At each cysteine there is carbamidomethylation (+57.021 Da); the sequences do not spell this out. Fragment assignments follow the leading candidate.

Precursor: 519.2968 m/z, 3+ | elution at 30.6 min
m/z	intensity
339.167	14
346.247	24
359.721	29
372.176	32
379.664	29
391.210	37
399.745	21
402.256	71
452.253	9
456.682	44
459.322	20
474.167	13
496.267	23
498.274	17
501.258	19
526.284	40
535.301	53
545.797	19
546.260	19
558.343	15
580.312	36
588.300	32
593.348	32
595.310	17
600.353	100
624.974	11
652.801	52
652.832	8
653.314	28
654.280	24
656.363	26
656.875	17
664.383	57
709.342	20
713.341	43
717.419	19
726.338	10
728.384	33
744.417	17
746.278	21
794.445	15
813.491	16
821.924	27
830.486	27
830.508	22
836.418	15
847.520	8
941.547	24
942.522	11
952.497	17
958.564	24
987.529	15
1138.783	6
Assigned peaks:
346.247	y(3)
459.322	y(4)
717.419	y(6)
830.508	y(7)
958.564	y(8)
600.353	y(10)^2
664.383	y(11)^2
813.491	y(7)-NH3
941.547	y(8)-NH3
535.301	y(9)-NH3^2
339.167	b(3)-H2O
452.253	b(4)-H2O
580.312	b(5)-H2O
709.342	b(6)-NH3
372.176	internal LEE
498.274	internal QLQQ
Best candidate: EVQLQQLEELKAK
Probability correct: 0.99
Mass error: +4.4 ppm | Matched intensity: 35% | Protein's organism: Chlamydomonas reinhardtii | Precursor neutral mass: 1554.869 Da | Order taken from the database: E1-V2, L4-Q5, K11-K13

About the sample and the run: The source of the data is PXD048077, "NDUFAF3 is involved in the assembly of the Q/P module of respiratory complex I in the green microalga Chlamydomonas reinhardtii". Source organism: Chlamydomonas reinhardtii. The study asks how mitochondrial complex I, including the ferredoxin bridge and carbonic anhydrase domain, is assembled in Chlamydomonas reinhardtii, focusing on the assembly factor NDUFAF3. Mitochondria from a strain with C-terminally 3xFLAG-tagged NDUFAF3 were used for anti-FLAG immunoprecipitations, compared with wild-type mitochondria. Protein G immunoprecipitations with or without TYKY antibodies were also run, and interacting proteins were identified by mass spectrometry. Sample details: material: purified mitochondria; extract: immunoprecipitation eluate. Digested with trypsin. Which instrument? Q Exactive.